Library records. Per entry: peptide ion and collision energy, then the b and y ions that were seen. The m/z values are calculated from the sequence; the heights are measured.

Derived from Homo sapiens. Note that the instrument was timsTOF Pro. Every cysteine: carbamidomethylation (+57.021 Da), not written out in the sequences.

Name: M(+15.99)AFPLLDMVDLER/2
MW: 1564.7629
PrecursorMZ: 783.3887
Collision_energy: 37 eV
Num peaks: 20
219.080 29 b_2
304.162 12 y_2
366.148 100 b_3
417.246 6 y_3
463.201 10 b_4
532.273 10 y_4
576.285 9 b_5
631.341 21 y_5
689.369 12 b_6
762.381 9 y_6
804.396 9 b_7
877.408 24 y_7
935.437 11 b_8
990.492 22 y_8
1034.505 5 b_9
1103.577 17 y_9
1149.532 14 b_10
1200.629 66 y_10
1347.698 15 y_11
1418.735 7 y_12

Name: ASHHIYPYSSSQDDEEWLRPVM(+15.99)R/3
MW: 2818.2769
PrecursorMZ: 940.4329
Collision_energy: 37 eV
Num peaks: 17
296.135 47 b_3
433.194 21 b_4
487.274 45 y_7(2+)
518.276 8 y_4
546.278 78 b_5
551.795 66 y_8(2+)
616.316 41 y_9(2+)
673.830 21 y_10(2+)
679.810 58 b_12(2+)
709.342 42 b_6
925.921 42 y_15(2+)
969.458 9 b_8
1055.979 87 y_17(2+)
1056.490 77 b_9
1137.510 100 y_18(2+)
1194.052 100 y_19(2+)
1262.582 41 y_20(2+)

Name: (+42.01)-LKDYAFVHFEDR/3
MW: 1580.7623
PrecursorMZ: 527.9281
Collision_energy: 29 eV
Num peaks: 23
290.146 32 y_2
352.162 60 y_5(2+)
399.224 23 b_3
401.696 30 y_6(2+)
419.188 44 y_3
475.230 54 y_7(2+)
508.764 27 b_8(2+)
510.749 41 y_8(2+)
562.287 28 b_4
566.257 100 y_4
592.280 69 y_9(2+)
633.324 15 b_5
649.794 17 y_10(2+)
703.316 51 y_5
704.333 34 b_11(2+)
713.841 14 y_11(2+)
780.393 12 b_6
802.384 63 y_6
879.461 25 b_7
949.453 56 y_7
1020.490 6 y_8
1183.553 28 y_9
1298.580 20 y_10

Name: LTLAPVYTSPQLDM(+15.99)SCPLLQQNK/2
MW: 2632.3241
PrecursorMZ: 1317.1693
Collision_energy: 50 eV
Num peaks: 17
215.139 83 b_2
328.223 40 b_3
389.214 100 y_3
399.260 59 b_4
496.313 30 b_5
517.273 81 y_4
595.381 49 b_6
630.357 70 y_5
743.441 33 y_6
758.445 35 b_7
840.494 63 y_7
859.492 78 b_8
946.524 31 b_9
1000.524 24 y_8
1087.556 32 y_9
1462.703 26 y_12
1687.814 78 y_14

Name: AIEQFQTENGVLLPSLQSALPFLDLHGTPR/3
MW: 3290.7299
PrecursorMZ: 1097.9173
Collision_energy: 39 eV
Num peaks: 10
373.219 30 y_3
442.230 26 b_4
576.812 38 y_10(2+)
717.357 35 b_6
876.476 64 y_16(2+)
925.002 100 y_17(2+)
1038.086 46 y_19(2+)
1217.580 17 b_11
1288.198 7 y_24(2+)
1540.801 7 b_14

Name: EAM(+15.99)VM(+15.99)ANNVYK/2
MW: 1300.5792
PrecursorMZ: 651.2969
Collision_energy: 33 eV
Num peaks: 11
310.176 93 y_2
348.122 62 b_3
409.245 25 y_3
523.287 73 y_4
637.330 27 y_5
665.263 10 b_6
708.367 54 y_6
855.403 53 y_7
954.471 100 y_8
992.418 12 b_9
1101.507 11 y_9

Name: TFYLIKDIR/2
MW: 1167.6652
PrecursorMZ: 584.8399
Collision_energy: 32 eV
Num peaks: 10
288.203 40 y_2
412.187 100 b_3
525.271 60 b_4
531.325 92 y_4
638.355 60 b_5
644.409 93 y_5
757.493 73 y_6
881.477 45 b_7
994.561 23 b_8
1067.625 18 y_8

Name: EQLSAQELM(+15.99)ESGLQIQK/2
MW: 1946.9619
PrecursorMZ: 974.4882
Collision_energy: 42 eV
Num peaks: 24
258.108 54 b_2
275.171 98 y_2
371.193 100 b_3
388.255 39 y_3
458.225 35 b_4
516.314 85 y_4
529.262 39 b_5
629.398 7 y_5
657.320 44 b_6
686.420 46 y_6
773.452 66 y_7
786.363 32 b_7
899.447 34 b_8
902.494 46 y_8
1046.482 19 b_9
1049.530 53 y_9
1162.614 23 y_10
1175.525 34 b_10
1262.557 14 b_11
1291.656 13 y_11
1419.715 41 y_12
1432.662 15 b_13
1490.752 7 y_13
1690.868 7 y_15

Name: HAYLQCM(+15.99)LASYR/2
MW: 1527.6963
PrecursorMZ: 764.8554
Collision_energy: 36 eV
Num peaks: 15
209.103 55 b_2
338.182 58 y_2
372.167 64 b_3
425.214 34 y_3
485.251 37 b_4
496.251 28 y_4
609.336 32 y_5
613.309 100 b_5
756.371 46 y_6
773.340 41 b_6
916.402 54 y_7
1044.460 99 y_8
1157.544 26 y_9
1320.608 72 y_10
1391.645 24 y_11